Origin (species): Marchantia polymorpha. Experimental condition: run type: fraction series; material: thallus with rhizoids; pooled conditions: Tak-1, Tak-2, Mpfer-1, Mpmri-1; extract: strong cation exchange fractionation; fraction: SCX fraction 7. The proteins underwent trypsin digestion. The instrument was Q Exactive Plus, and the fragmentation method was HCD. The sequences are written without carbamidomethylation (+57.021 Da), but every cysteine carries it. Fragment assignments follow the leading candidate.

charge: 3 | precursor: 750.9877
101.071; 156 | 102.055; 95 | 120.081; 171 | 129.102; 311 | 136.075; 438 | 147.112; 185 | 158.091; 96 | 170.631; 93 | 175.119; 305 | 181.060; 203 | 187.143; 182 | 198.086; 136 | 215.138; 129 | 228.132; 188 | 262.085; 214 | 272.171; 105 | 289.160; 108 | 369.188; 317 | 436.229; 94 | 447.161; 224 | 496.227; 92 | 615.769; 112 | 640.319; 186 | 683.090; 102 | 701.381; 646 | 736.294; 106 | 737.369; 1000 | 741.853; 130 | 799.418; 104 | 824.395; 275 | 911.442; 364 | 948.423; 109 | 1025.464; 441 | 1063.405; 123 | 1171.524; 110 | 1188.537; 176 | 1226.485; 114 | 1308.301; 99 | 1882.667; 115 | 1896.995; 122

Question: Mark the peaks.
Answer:
101.071 → immonium Q
102.055 → immonium E
120.081 → immonium F
136.075 → immonium Y
158.091 → y1-NH3
175.119 → y1
198.086 → b2-CH4SO
262.085 → b2
289.160 → y2
369.188 → y6 2+
436.229 → y3
447.161 → b4
640.319 → y5
737.369 → y6
824.395 → y7
911.442 → y8
1025.464 → y9
1063.405 → b10
1171.524 → y10-NH3
1188.537 → y10
1226.485 → b11

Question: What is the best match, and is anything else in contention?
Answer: NM[Oxidation]NASASEQNYNSSPGFFNR
Certainty: firm

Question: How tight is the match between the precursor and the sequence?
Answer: The calculated value is m/z 750.9871, and the resulting error is +0.7 ppm.

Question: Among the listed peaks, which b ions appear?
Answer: b2, b4, b10 and b11.

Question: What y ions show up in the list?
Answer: y1, y2, y3, y5, y6, y7, y8, y9 and y10.

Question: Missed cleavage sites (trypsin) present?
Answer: No missed cleavages.